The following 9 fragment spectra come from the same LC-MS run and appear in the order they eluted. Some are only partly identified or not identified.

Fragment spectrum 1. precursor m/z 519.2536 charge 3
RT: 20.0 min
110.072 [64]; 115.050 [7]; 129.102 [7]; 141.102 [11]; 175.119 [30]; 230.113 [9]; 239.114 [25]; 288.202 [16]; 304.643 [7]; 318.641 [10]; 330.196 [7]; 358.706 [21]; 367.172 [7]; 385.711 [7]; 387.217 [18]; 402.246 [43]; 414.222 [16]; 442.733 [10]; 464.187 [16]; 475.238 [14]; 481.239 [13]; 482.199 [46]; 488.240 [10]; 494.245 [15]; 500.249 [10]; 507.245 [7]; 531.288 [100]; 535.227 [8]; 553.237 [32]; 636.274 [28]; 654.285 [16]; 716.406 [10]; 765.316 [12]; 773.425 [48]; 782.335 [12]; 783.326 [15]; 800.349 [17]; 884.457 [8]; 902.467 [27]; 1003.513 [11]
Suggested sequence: HTQDATEK[GG]ENLR (prob. 99%)
Elemental formula: C62H102N22O25 | Explained intensity: 76% | From protein: Proto-oncogene vav (Vav1, P27870) | Residues: 346-357 | Organism: Mus musculus | Neutral mass: 1554.739 Da
Explained peaks:
531.288 → y(4)
110.072 → imm. H
773.425 → y(5)
482.199 → b(4)
402.246 → y(3)
553.237 → b(5)
175.119 → y(1)
636.274 → b(6)-H2O
902.467 → y(6)
239.114 → b(2)
387.217 → y(5) 2+
288.202 → y(2)
654.285 → b(6)
464.187 → b(4)-H2O
783.326 → b(7)
765.316 → b(7)-H2O
1003.513 → y(7)
442.733 → y(6)-H2O 2+
318.641 → b(6)-H2O 2+
230.113 → TQ internal
884.457 → y(6)-H2O
535.227 → b(5)-H2O
367.172 → b(3)

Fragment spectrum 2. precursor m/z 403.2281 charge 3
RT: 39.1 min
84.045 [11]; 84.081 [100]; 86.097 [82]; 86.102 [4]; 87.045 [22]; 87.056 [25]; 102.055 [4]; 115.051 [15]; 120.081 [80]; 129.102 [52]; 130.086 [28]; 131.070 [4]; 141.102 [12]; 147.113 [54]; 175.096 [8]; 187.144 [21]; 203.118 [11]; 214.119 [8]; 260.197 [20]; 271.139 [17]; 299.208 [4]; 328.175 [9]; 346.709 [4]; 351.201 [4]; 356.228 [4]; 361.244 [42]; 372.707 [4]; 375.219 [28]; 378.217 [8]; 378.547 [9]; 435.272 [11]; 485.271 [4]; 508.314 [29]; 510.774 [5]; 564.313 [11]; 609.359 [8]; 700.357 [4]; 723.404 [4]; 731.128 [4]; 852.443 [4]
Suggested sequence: LK[GG]ENTFTIK (prob. 99%)
Elemental formula: C54H90N14O17 | Explained intensity: 71% | Neutral mass: 1206.662 Da
Explained peaks:
84.081 → imm. K-NH3
86.097 → imm. L/I
120.081 → imm. F
147.113 → y(1)
129.102 → y(1)-H2O
361.244 → y(3)
508.314 → y(4)
130.086 → y(1)-NH3
87.056 → imm. N
260.197 → y(2)
84.045 → imm. E-H2O
609.359 → y(5)
356.228 → b(2)
700.357 → b(5)
102.055 → imm. E
723.404 → y(6)
852.443 → y(7)
485.271 → b(3)

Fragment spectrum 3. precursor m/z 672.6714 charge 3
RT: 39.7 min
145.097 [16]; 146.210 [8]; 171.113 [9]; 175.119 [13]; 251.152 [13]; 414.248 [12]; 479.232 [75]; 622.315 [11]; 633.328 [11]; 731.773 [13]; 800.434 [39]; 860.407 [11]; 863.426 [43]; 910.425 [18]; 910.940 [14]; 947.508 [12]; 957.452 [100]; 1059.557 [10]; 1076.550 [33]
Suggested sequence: LHLEEPSGPVPGK[GG]C[Carbamidomethyl]PER (prob. 90%)
Elemental formula: C86H138N26O28S | Explained intensity: 60% | From protein: Receptor-interacting serine/threonine-protein kinase 3 (Ripk3, Q9QZL0) | Residues: 347-363 | Organism: Mus musculus | Neutral mass: 2014.992 Da
Explained peaks:
957.452 → y(7)
479.232 → y(7) 2+
863.426 → b(8)
251.152 → b(2)
175.119 → y(1)
622.315 → b(5)
860.407 → y(6)
1059.557 → b(10)

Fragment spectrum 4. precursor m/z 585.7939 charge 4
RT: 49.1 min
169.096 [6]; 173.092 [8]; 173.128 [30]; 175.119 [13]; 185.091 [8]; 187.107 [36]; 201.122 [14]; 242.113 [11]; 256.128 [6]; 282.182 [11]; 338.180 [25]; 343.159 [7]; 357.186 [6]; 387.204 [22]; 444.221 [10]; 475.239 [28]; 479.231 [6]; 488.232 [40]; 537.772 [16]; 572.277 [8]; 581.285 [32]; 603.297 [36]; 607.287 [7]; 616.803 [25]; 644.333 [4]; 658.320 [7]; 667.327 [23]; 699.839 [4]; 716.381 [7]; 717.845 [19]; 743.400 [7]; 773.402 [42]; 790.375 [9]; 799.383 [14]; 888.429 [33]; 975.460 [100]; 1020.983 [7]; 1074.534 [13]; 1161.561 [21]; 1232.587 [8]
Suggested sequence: VSLSNK[GG]YTTASVSDGLQHYR (prob. 99%)
Elemental formula: C100H158N30O35 | Explained intensity: 94% | From protein: E3 ubiquitin/ISG15 ligase TRIM25 (Trim25, Q61510) | Residues: 475-494 | Organism: Mus musculus | Neutral mass: 2339.146 Da
Explained peaks:
975.460 → y(8)
773.402 → y(6)
488.232 → y(8) 2+
187.107 → b(2)
603.297 → y(4)
888.429 → y(7)
581.285 → y(10) 2+
173.128 → SL-CO internal
475.239 → y(3)
616.803 → y(11) 2+
338.180 → y(2)
667.327 → y(12) 2+
387.204 → y(6) 2+
1161.561 → y(10)
717.845 → y(13) 2+
537.772 → y(9) 2+
201.122 → SL internal
799.383 → y(14) 2+
175.119 → y(1)
1074.534 → y(9)
282.182 → b(3)-H2O
444.221 → SNK[GG] internal
790.375 → y(14)-H2O 2+
572.277 → y(10)-H2O 2+
1232.587 → y(11)
173.092 → TA internal
658.320 → y(12)-H2O 2+
716.381 → y(5)
1020.983 → y(17) 2+
743.400 → b(6)
169.096 → b(2)-H2O
357.186 → NK[GG] internal
479.231 → y(8)-H2O 2+

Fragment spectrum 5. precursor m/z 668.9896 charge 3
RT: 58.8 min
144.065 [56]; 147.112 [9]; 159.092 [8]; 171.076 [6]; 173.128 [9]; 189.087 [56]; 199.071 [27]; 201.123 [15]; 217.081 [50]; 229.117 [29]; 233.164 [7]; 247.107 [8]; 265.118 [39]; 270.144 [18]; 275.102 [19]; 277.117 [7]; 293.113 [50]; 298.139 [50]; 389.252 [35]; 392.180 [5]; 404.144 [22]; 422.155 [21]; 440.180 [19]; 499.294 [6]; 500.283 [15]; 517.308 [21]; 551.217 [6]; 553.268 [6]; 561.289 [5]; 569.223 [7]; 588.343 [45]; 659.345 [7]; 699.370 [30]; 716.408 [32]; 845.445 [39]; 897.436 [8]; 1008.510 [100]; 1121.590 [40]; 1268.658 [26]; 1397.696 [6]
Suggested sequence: DTVEYEFIYEQAQK[GG]K (prob. 98%)
Elemental formula: C90H133N21O31 | Explained intensity: 83% | From protein: E3 ubiquitin-protein ligase RNF213 (Rnf213, E9Q555) | Residues: 430-444 | Organism: Mus musculus | Neutral mass: 2003.947 Da
Explained peaks:
1008.510 → y(7)
189.087 → a(2)
298.139 → b(3)-H2O
293.113 → EY internal
217.081 → b(2)
588.343 → y(4)
1121.590 → y(8)
845.445 → y(6)
265.118 → EY-CO internal
389.252 → y(2)
716.408 → y(5)
229.117 → VE internal
199.071 → b(2)-H2O
1268.658 → y(9)
404.144 → EYE-H2O internal
517.308 → y(3)
422.155 → EYE internal
440.180 → YEF internal
275.102 → EY-H2O internal
500.283 → y(3)-NH3
201.123 → TV internal
147.112 → y(1)
173.128 → TV-CO internal
277.117 → EF internal
569.223 → EYEF internal
1397.696 → y(10)
499.294 → y(3)-H2O
392.180 → VEY internal

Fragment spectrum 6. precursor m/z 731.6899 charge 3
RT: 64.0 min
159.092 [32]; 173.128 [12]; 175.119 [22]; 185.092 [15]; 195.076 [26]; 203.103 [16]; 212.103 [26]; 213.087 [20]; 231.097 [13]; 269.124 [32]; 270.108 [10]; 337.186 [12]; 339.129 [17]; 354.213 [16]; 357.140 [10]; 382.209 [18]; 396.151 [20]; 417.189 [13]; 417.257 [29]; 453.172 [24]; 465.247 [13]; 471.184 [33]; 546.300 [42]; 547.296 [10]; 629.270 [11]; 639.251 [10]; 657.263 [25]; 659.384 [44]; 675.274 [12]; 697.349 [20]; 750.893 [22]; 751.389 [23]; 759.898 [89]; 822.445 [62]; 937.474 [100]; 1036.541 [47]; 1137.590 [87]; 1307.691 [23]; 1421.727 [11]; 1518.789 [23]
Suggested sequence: ETGSGGWPNGLTVDYLEK[GG]R (prob. 99%)
Elemental formula: C95H145N27O33 | Explained intensity: 80% | From protein: Prolow-density lipoprotein receptor-related protein 1 (Lrp1, Q91ZX7) | Residues: 1430-1448 | Organism: Mus musculus | Neutral mass: 2192.048 Da
Explained peaks:
937.474 → y(6)
759.898 → y(12) 2+
1137.590 → y(8)
822.445 → y(5)
1036.541 → y(7)
659.384 → y(4)
546.300 → y(3)
471.184 → b(6)-H2O
269.124 → PNG internal
159.092 → imm. W
417.257 → y(2)
212.103 → PN internal
657.263 → b(7)-H2O
751.389 → y(12)-NH3 2+
1518.789 → y(12)
1307.691 → y(10)
175.119 → y(1)
750.893 → y(12)-H2O 2+
213.087 → b(2)-H2O
382.209 → PNGL internal
203.103 → a(2)
231.097 → b(2)
675.274 → b(7)
1421.727 → y(11)
357.140 → b(4)-H2O
270.108 → b(3)-H2O

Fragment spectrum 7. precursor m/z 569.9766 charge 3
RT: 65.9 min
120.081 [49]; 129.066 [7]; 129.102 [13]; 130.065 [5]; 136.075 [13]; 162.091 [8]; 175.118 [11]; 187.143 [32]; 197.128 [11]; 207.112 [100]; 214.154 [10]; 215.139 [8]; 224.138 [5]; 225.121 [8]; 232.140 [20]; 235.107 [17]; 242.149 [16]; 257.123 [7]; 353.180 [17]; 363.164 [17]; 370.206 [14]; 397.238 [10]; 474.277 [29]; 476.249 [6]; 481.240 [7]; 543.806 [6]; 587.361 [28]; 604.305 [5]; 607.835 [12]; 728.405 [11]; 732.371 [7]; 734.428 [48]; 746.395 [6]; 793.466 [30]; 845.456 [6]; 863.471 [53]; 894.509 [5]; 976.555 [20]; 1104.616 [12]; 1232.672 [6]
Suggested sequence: SFQLQQIEFLK[GG]GR (prob. 99%)
Elemental formula: C77H122N22O22 | Explained intensity: 73% | From protein: Double-stranded RNA-specific adenosine deaminase (Adar, Q99MU3) | Residues: 43-55 | Organism: Mus musculus | Neutral mass: 1706.908 Da
Explained peaks:
207.112 → a(2)
863.471 → y(6)
120.081 → imm. F
734.428 → y(5)
474.277 → y(3)
587.361 → y(4)
976.555 → y(7)
232.140 → y(2)
363.164 → b(3)
235.107 → b(2)
242.149 → QL internal
370.206 → QLQ internal
607.835 → y(9)-H2O 2+
1104.616 → y(8)
175.118 → y(1)
728.405 → y(11)-H2O 2+
214.154 → QL-CO internal
257.123 → QQ internal
732.371 → b(6)
543.806 → y(8)-H2O 2+
476.249 → b(4)
845.456 → b(7)
1232.672 → y(9)
604.305 → b(5)

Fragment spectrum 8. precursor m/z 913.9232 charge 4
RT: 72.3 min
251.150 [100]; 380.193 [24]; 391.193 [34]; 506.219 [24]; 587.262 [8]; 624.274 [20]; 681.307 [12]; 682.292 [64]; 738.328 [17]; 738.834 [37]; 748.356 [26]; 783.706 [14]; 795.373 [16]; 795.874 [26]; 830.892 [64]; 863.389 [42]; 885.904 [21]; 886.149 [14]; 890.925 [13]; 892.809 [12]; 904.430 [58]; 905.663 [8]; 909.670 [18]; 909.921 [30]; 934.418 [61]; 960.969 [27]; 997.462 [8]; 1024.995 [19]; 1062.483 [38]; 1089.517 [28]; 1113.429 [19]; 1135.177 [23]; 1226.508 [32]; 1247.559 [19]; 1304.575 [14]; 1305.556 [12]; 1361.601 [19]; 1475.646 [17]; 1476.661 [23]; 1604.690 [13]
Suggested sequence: LHEDESDSEALHILAFLQENGGGQQADK[GG]DSER (prob. 99%)
Elemental formula: C151H234N46O60 | Explained intensity: 88% | From protein: Interferon-induced protein with tetratricopeptide repeats 2 (Ifit2, Q64112) | Residues: 421-452 | Organism: Mus musculus | Neutral mass: 3651.664 Da
Explained peaks:
251.150 → b(2)
830.892 → b(15) 2+
682.292 → b(12) 2+
934.418 → y(7)
904.430 → b(16) 2+
863.389 → y(6)
1062.483 → y(8)
738.834 → b(13) 2+
391.193 → y(3)
1226.508 → b(11)
909.921 → precursor-NH3 4+ 13C
1089.517 → b(19) 2+
960.969 → b(17) 2+
795.874 → b(14) 2+ 13C
748.356 → y(5)
506.219 → y(4)
380.193 → b(3)
1476.661 → b(13)
1247.559 → y(10)
1024.995 → b(18) 2+
1113.429 → b(10)
1361.601 → y(12)
909.670 → precursor-NH3 4+
1475.646 → y(13)
738.328 → y(13) 2+
795.373 → b(14) 2+
1304.575 → y(11)
783.706 → b(21) 3+
1604.690 → y(14)
681.307 → y(12) 2+
587.262 → y(9)-NH3 2+

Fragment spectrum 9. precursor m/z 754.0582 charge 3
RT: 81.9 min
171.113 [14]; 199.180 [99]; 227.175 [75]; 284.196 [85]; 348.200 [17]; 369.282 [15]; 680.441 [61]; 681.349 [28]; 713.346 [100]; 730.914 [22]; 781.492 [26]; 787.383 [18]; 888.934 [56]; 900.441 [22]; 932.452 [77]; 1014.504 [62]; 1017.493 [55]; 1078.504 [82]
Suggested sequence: LLGLSGFFPLHPMM[Oxidation]ITNAER (prob. 55%); or LLGLSGFFPLHPM[Oxidation]MITNAER (prob. 30%)
The site of the modification is ambiguous.
From protein: Small ribosomal subunit protein bS16m (Mrps16, Q9CPX7) | Residues: 90-109 | Organism: Mus musculus | Neutral mass: 2259.153 Da
Explained peaks (first sequence):
713.346 → y(12) 2+
199.180 → a(2)
284.196 → b(3)
1078.504 → y(9)
932.452 → y(16) 2+
227.175 → b(2)
1014.504 → y(9)-CH4SO
888.934 → y(15) 2+
1017.493 → y(18) 2+
681.349 → y(12)-CH4SO 2+
900.441 → y(16)-CH4SO 2+
348.200 → PLH internal
171.113 → LG internal

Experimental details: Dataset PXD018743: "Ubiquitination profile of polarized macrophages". Source species: Mus musculus. Urea lysis, DTT reduction, iodoacetamide alkylation, trypsin digestion, C18 desalting, K-ε-GG antibody enrichment (PTMScan); nanoLC on 30 cm C18 column, Q Exactive Plus data-dependent top 10, positive mode. Digested with trypsin. Fragmented using HCD.